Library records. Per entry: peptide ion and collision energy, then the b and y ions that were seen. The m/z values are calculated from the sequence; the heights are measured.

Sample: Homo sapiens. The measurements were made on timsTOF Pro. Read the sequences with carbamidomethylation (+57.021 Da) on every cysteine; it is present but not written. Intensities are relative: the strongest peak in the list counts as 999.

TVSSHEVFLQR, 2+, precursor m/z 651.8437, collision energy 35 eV
288.155 [295] b(3)
303.178 [446] y(2)
416.262 [502] y(3)
512.246 [170] b(5)
563.330 [540] y(4)
641.289 [471] b(6)
662.398 [949] y(5)
740.357 [320] b(7)
791.441 [999] y(6)
887.426 [214] b(8)
928.500 [490] y(7)
1015.532 [295] y(8)
1102.564 [408] y(9)

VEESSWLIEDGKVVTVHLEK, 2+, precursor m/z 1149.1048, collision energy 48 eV
358.161 [567] b(3)
389.239 [321] y(3)
526.298 [999] y(4)
532.225 [321] b(5)
625.367 [679] y(5)
718.304 [938] b(6)
726.414 [284] y(6)
825.483 [136] y(7)
831.388 [123] b(7)
924.551 [123] y(8)
944.472 [715] b(8)
1052.646 [542] y(9)
1109.668 [789] y(10)
1224.695 [271] y(11)
1353.737 [555] y(12)

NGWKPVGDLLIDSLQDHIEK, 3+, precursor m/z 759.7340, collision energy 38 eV
276.155 [630] y(2)
358.151 [747] b(3)
385.196 [109] y(6)^2
389.239 [453] y(3)
427.711 [185] b(8)^2
441.738 [546] y(7)^2
484.253 [344] b(9)^2
485.254 [520] y(8)^2
486.246 [361] b(4)
526.298 [437] y(4)
540.795 [479] b(10)^2
542.767 [294] y(9)^2
597.338 [353] b(11)^2
599.309 [579] y(10)^2
641.325 [462] y(5)
654.851 [201] b(12)^2
655.851 [361] y(11)^2
682.367 [84] b(6)
712.393 [428] y(12)^2
769.384 [411] y(6)
854.416 [571] b(8)
882.468 [504] y(7)
896.478 [890] y(16)^2
960.525 [923] y(17)^2
967.500 [999] b(9)
969.500 [504] y(8)
1053.565 [168] y(18)^2
1080.584 [344] b(10)
1084.527 [109] y(9)
1197.611 [479] y(10)
1310.695 [168] y(11)

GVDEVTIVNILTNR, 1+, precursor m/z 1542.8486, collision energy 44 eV
503.294 [599] y(4)
601.283 [275] b(6)
714.367 [999] b(7)
730.421 [649] y(6)
813.435 [874] b(8)
1271.732 [624] y(11)

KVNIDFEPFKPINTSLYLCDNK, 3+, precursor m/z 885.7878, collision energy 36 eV
261.156 [397] y(2)
376.183 [891] y(3)
455.298 [120] b(4)
536.213 [770] y(4)
570.325 [999] b(5)
609.830 [710] b(10)^2
649.297 [662] y(5)
714.898 [710] b(12)^2
717.393 [325] b(6)
719.356 [770] y(12)^2
783.403 [373] y(13)^2
812.361 [782] y(6)
822.443 [505] b(14)^2
846.436 [855] b(7)
865.959 [698] b(15)^2
905.464 [650] y(15)^2
922.501 [939] b(16)^2
925.445 [806] y(7)
969.985 [782] y(16)^2
1012.477 [433] y(8)
1043.519 [650] y(17)^2
1060.575 [590] b(18)^2
1090.557 [301] b(9)
1101.033 [132] y(18)^2
1113.525 [120] y(9)
1198.104 [590] b(20)^2
1214.596 [518] y(20)^2
1218.652 [132] b(10)
1264.130 [518] y(21)^2
1437.704 [241] y(12)

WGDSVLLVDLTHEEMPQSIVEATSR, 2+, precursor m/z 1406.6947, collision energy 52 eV
262.151 [541] y(2)
363.199 [694] y(3)
563.278 [721] y(5)
658.320 [555] b(6)
662.347 [999] y(6)
990.521 [846] y(9)
1087.574 [597] y(10)

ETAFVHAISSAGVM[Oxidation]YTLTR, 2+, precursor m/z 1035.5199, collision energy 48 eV
685.330 [390] b(6)
756.367 [487] b(7)
956.484 [597] b(9)
956.487 [597] y(8)
1027.524 [256] y(9)
1043.516 [378] b(10)
1114.553 [122] b(11)
1114.556 [695] y(10)
1314.672 [999] y(12)

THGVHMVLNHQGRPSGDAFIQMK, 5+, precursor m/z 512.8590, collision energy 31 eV
239.114 [583] b(2)
278.153 [731] y(2)
296.135 [231] b(3)
332.155 [453] b(6)^2
381.689 [361] b(7)^2
395.204 [462] b(4)
406.212 [999] y(3)
519.296 [453] y(4)
532.263 [481] b(5)
547.271 [481] y(10)^2
653.832 [500] y(12)^2
663.303 [472] b(6)
666.364 [102] y(5)
734.373 [647] b(13)^2
762.372 [268] b(7)
875.456 [194] b(8)
912.440 [537] b(17)^2
947.958 [139] b(18)^2
1161.583 [222] y(21)^2
1254.616 [268] b(11)

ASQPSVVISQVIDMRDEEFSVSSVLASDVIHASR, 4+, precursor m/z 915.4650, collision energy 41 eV
287.135 [652] b(3)
333.188 [391] y(3)
384.188 [878] b(4)
442.733 [660] y(8)^2
470.247 [235] y(4)
478.251 [999] y(9)^2
534.793 [295] y(10)^2
570.288 [96] b(6)
583.331 [226] y(5)
584.328 [209] y(11)^2
627.844 [686] y(12)^2
671.360 [87] y(13)^2
682.399 [87] y(6)
782.441 [113] b(8)
797.426 [573] y(7)
884.458 [87] y(8)
902.465 [504] y(17)^2
955.496 [634] y(9)
1024.500 [556] y(19)^2
1068.580 [434] y(10)
1102.551 [113] y(20)^2
1225.584 [591] y(22)^2
1282.126 [182] y(23)^2
1331.661 [130] y(24)^2
1341.712 [217] y(13)
1395.690 [200] y(25)^2
1439.206 [365] y(26)^2